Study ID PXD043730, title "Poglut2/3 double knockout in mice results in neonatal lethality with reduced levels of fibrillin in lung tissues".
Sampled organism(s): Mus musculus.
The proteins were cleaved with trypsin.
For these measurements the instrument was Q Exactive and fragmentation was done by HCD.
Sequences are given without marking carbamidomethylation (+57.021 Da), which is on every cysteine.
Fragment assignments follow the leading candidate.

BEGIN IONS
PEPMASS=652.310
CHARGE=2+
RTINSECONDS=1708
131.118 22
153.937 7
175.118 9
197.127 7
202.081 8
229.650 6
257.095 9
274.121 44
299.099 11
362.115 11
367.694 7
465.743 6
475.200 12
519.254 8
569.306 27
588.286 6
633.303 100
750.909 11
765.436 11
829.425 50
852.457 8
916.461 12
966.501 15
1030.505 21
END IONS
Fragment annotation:
* 197.127 = internal PV
* 202.081 = internal NS
* 274.121 = b2
* 362.115 = internal CNS
* 475.200 = b4
* 569.306 = y6-CH4SO
* 633.303 = y6
* 829.425 = y8
* 852.457 = y9-CH4SO
* 916.461 = y9
* 966.501 = y10-CH4SO
* 1030.505 = y10
First choice: LCNSPVPQM[Oxidation]GGK - probable
Modifications: oxidation on M9; Formula: C53H90N16O18S2; Calculated monoisotopic mass: 1302.6060 Da; Matched intensity: 73%; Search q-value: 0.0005; Protein: Thrombospondin-2 (Thbs2, Q03350); Protein's organism: Mus musculus